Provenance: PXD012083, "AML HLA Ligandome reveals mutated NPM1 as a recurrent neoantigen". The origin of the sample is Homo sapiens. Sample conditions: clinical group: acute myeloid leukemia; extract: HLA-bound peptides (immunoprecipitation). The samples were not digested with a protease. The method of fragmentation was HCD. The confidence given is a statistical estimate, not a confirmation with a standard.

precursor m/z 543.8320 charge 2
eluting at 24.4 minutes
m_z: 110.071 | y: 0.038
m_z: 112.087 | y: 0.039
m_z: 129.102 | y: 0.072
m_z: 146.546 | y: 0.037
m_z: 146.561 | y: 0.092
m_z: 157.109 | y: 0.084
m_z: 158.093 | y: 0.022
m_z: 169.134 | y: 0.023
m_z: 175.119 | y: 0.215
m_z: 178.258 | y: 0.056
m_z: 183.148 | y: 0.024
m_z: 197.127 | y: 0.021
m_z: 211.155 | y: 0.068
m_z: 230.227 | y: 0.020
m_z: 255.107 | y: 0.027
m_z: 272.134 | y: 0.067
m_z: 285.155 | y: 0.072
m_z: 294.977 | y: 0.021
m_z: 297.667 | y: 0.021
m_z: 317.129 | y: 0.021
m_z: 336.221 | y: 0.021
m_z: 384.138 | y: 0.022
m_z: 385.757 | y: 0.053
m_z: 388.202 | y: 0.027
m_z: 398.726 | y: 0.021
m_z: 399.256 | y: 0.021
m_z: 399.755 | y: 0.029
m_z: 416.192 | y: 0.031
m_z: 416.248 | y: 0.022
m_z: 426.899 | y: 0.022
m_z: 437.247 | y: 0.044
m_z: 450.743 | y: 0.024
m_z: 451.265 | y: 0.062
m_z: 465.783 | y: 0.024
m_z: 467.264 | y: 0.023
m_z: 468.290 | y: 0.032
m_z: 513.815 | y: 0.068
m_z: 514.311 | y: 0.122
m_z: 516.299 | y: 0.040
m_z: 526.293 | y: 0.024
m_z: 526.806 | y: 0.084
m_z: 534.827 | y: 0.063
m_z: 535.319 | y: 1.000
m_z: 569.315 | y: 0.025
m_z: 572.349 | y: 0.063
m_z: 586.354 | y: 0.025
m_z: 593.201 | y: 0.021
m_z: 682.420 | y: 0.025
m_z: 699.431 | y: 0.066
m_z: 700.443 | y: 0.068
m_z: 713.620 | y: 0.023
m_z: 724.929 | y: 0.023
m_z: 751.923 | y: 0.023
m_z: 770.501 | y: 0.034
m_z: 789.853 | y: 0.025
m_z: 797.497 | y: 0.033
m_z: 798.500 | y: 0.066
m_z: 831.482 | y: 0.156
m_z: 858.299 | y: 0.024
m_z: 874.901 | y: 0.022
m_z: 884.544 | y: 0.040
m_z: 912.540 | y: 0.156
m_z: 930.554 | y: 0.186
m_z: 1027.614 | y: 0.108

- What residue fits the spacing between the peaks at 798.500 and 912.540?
  A gap of 114.040 fits asparagine (N), residue mass 114.043.

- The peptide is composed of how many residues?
  It contains 9 residues.

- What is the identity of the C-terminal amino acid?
  Arginine (R).

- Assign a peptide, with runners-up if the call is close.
  RVMKALVNR
How sure: almost certain

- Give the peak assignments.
  y1 (175.119); y5 (572.349); y6 (700.443); y7 (831.482); y7²⁺ (416.248); y8 (930.554); y8²⁺ (465.783); b5 (586.354); b6 (699.431); b7 (798.500); b7²⁺ (399.755); b8 (912.540); y1-H2O (157.109); y1-NH3 (158.093); y2-NH3 (272.134); b5-NH3 (569.315); b6-NH3 (682.420); a7 (770.501); a8 (884.544); precursor-H2O²⁺ (534.827); precursor-NH3²⁺ (535.319); imm(R-NH3) (112.087)

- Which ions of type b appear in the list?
  b5, b6, b7 and b8.

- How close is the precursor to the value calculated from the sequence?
  Theoretical m/z = 543.8319, thus error = +0.3 ppm.

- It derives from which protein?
  FACT complex subunit SSRP1 (SSRP1, Q08945), residues 316 to 324.